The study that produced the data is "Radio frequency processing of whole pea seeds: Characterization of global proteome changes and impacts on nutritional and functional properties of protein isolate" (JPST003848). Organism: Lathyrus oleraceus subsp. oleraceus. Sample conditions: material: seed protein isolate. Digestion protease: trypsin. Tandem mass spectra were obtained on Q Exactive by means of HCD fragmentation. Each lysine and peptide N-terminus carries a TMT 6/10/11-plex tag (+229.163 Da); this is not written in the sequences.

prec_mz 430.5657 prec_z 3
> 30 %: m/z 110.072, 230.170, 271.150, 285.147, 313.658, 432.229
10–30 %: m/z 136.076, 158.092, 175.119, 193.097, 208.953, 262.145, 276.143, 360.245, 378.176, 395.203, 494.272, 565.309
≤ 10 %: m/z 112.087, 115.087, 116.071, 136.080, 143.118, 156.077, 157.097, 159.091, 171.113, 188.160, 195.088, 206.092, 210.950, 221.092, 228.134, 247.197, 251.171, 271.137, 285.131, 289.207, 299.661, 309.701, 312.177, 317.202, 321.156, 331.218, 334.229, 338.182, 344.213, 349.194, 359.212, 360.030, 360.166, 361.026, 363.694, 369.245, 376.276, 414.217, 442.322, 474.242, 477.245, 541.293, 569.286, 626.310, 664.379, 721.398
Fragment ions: b2 432.229, imm. H 110.072, b3^2+ 285.147, b4^2+ 313.658, whole tag 230.170, y1 175.119, imm. Y 136.076, y5 565.309, y1-NH3 158.092, int(GY-CO) 193.097, b3-H2O^2+ 276.143, y3 395.203, y3-NH3 378.176, y4 494.272, int(GVA) 228.134, int(VA-CO) 143.118, y2-NH3 321.156, b1 317.202, b4 626.310, int(VA) 171.113, y7 721.398, int(GV) 157.097, imm. R-NH3 112.087, int(GY) 221.092, y6 664.379, a3 541.293, b3 569.286, a1 289.207, b2-H2O 414.217, y2 338.182, y4-NH3 477.245, int(HG) 195.088
Interpretation: SDHGVAVGYR (0.99)
Precursor error: +2.0 ppm | Explained intensity: 74% | Bond coverage: 9 of 9 | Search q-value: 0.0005 | Protein's organism: Pisum sativum | Order taken from the database: none